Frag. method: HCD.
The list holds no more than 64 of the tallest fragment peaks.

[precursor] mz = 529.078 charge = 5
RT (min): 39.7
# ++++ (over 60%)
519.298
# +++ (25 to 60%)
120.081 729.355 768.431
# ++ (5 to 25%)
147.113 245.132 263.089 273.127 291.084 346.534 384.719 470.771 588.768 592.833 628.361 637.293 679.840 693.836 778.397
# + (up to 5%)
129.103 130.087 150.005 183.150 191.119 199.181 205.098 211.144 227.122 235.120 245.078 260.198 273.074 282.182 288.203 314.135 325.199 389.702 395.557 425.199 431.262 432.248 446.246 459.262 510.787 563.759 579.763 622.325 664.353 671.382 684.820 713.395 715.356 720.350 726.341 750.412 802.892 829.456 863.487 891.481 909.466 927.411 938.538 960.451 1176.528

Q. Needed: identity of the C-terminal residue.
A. Lysine (K)

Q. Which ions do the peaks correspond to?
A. 147.113 = y1 +K, 260.198 = y2 +I, 431.262 = y4 +GN, 713.395 = y8, 470.771 = y10++ +AR, 519.298 = y11++ +P, 346.534 = y11+++, 592.833 = y12++ +F, 395.557 = y12+++, 205.098 = b2 +FG, 726.341 = b6, 960.451 = b8 +PH, 1176.528 = b10 +SE, 588.768 = b10++, 637.293 = b11++ +P, 425.199 = b11+++, 693.836 = b12++ +L, 729.355 = b13++ +A, 802.892 = b14++ +F, 129.103 = y1-H2O, 130.087 = y1-NH3, 510.787 = y11-NH3++, 579.763 = b10-H2O++, 720.350 = b13-H2O++, 183.150 = int PL-CO, 211.144 = int PL, 235.120 = int PH, 282.182 = int PLA, 314.135 = int SEP, 325.199 = int PAR, 120.081 = Imm-F

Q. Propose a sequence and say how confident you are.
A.
1) FGSFMRPHSEPLAFPARPGGAGNIK, 99%

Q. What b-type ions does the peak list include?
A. b2, b6, b8, b10, b11, b12, b13 and b14.

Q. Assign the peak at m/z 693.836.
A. The peak at m/z 693.836 is assigned to b12++, which represents the first 12 residues (FGSFMRPHSEPL), charge 2+.